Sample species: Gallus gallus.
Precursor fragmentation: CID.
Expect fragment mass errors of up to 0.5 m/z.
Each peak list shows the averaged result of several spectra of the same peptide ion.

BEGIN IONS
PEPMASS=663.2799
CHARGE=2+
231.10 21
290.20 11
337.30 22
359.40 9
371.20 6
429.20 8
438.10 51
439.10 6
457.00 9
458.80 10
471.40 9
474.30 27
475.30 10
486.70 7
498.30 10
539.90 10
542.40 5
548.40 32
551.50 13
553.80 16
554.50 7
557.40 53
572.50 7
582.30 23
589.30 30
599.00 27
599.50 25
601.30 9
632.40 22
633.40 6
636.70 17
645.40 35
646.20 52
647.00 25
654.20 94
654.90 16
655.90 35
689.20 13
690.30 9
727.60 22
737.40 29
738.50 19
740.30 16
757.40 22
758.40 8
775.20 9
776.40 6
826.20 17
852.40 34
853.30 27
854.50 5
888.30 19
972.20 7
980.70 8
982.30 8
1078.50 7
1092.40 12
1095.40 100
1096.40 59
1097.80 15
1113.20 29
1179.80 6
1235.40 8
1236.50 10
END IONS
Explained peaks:
- y3 +CSK, 337.30
- y4 +T, 438.10
- y5 +I, 551.50
- y7 +GE, 737.40
- y8 +D, 852.40
- y10 +NE, 1095.40
- y10(2+), 548.40
- b2 +TE, 231.10
- b4 +NE, 474.30
- b5 +D, 589.30
- b6 +G, 646.20
- b7 +E, 775.20
- b8 +I, 888.30
- b10 +TC, 1092.40
- y10-17, 1078.50
- b4-17, 457.00
- b7-18, 757.40
- parent-18(2+), 654.20
- y4 iso1, 439.10
- b4 iso1, 475.30
- y10 iso1, 1096.40
Sequences that fit:
- TENEDGEITCSK: secure, 99%
Mods: none
Calculated monoisotopic mass: 1324.5453 Da
Stretches of unproven order: T1-E2, N3-E4, S11-K12